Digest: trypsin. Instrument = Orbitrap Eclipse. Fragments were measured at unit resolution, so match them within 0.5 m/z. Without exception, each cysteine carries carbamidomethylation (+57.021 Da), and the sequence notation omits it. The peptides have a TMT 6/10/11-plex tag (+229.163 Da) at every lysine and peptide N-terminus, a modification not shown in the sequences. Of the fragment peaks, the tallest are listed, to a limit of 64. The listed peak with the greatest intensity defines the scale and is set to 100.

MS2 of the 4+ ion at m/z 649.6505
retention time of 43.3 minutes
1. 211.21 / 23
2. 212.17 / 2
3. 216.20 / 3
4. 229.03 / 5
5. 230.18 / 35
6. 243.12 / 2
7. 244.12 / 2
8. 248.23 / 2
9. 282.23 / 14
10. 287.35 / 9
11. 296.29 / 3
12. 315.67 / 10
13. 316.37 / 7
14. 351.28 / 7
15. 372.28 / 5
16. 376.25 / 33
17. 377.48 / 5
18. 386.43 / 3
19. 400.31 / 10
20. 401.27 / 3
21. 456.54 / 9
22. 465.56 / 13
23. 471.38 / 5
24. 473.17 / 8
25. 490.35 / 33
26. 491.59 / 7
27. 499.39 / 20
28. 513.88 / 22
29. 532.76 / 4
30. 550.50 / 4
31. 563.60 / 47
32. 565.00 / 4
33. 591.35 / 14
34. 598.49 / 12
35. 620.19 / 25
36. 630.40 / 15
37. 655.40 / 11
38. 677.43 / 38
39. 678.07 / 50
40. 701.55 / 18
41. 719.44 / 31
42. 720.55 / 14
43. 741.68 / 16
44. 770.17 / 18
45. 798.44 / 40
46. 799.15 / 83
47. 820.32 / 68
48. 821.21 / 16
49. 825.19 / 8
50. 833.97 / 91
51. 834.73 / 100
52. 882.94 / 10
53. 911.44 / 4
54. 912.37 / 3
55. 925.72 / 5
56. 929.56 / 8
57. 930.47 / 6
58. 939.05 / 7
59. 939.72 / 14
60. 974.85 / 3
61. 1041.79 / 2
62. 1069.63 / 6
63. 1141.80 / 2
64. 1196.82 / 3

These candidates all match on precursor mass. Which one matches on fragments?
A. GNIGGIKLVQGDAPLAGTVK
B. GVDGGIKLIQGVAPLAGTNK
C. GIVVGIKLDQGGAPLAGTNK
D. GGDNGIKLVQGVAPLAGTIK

Choice C (GIVVGIKLDQGGAPLAGTNK). The matched b and y ions number 8 for A, 17 for B, 22 for C and 12 for D.

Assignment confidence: 99%
Ions assigned: b13++ 833.97, b7++ 563.60, b12++ 798.44, b9++ 677.43, y1 376.25, y2 490.35, y5 719.44, b8++ 620.19, b3 499.39, b11++ 770.17, b10++ 741.68, y4-H2O 630.40, y3 591.35, y5 isotope 720.55, y7++ 465.56, b4 598.49, b5 655.40, b2 400.31, b14++ 882.94, b1 or y3-H2O++ 287.35, y7 929.56, b13-H2O++ 825.19, b15++ 939.05, y7 isotope 930.47, a3 471.38, a2 372.28, b16++ 974.85, y3++ 296.29, b2 isotope 401.27